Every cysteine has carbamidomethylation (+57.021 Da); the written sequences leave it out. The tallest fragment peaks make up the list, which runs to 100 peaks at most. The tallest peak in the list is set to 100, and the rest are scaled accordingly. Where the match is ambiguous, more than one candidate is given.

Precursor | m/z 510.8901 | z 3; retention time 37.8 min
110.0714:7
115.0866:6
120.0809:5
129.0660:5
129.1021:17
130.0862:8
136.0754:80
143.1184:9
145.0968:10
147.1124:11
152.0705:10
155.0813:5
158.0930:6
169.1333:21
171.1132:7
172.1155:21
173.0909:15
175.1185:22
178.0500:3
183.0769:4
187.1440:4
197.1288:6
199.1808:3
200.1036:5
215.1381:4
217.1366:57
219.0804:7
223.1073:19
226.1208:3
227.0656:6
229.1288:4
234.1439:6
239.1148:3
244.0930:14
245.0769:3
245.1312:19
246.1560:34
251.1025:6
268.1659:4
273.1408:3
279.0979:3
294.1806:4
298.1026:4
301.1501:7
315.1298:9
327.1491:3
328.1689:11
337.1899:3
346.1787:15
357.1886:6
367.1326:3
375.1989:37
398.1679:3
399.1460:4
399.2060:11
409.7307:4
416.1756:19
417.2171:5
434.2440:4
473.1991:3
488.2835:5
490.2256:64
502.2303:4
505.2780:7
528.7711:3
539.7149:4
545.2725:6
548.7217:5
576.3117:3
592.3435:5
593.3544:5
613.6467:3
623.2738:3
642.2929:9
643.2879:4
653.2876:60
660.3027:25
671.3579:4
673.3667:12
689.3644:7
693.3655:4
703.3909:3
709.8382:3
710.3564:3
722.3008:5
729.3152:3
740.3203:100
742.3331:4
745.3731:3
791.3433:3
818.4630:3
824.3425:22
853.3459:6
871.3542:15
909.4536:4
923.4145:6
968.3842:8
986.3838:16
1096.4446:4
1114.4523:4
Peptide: MLTAQDMSYDEAR
Reliability: high, 99%
Formula: C62H99N17O24S2; Precursor mass error: -0.4 ppm; Share of listed intensity explained: 72%; Cleavages seen: 11 of 12; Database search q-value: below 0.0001; Residues whose order the peaks leave open: M1-L2
Fragment matches: 136.0754 [immonium Y]; 145.0968 [internal-TA-CO]; 155.0813 [internal-TA-H2O]; 158.0930 [y1-NH3]; 173.0909 [internal-TA]; 175.1185 [y1]; 187.1440 [internal-LT-CO]; 197.1288 [internal-LT-H2O]; 200.1036 [internal-AQ]; 215.1381 [internal-LT]; 217.1366 [a2]; 219.0804 [internal-MS]; 223.1073 [internal-SY-CO]; 227.0656 [internal-DE-H2O]; 229.1288 [y2-NH3]; 244.0930 [internal-QD]; 245.0769 [internal-DE]; 245.1312 [b2]; 246.1560 [y2]; 251.1025 [internal-SY]; 279.0979 [internal-YD]; 301.1501 [internal-TAQ]; 315.1298 [internal-AQD]; 327.1491 [y5(2+)]; 328.1689 [b3-H2O]; 346.1787 [b3]; 357.1886 [y3-H2O]; 375.1989 [y3]; 399.2060 [b4-H2O]; 416.1756 [internal-TAQD]; 417.2171 [b4]; 473.1991 [y4-NH3]; 490.2256 [y4]; 545.2725 [b5]; 548.7217 [y9-H2O(2+)]; 642.2929 [b6-H2O]; 653.2876 [y5]; 660.3027 [b6]; 722.3008 [y6-H2O]; 740.3203 [y6]; 791.3433 [b7]; 853.3459 [y7-H2O]; 871.3542 [y7]; 968.3842 [y8-H2O]; 986.3838 [y8]; 1096.4446 [y9-H2O]; 1114.4523 [y9]

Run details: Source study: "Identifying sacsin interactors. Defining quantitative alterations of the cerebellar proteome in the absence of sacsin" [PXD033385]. The study's record names Homo sapiens and Mus musculus. Sample conditions: strain: C57BL/6; material: cerebellum; genotype: Sacs knockout; extract: whole tissue lysate (8 M urea); method: Orbitrap Exploris 480. The proteins underwent trypsin digestion. Fragmentation used: HCD.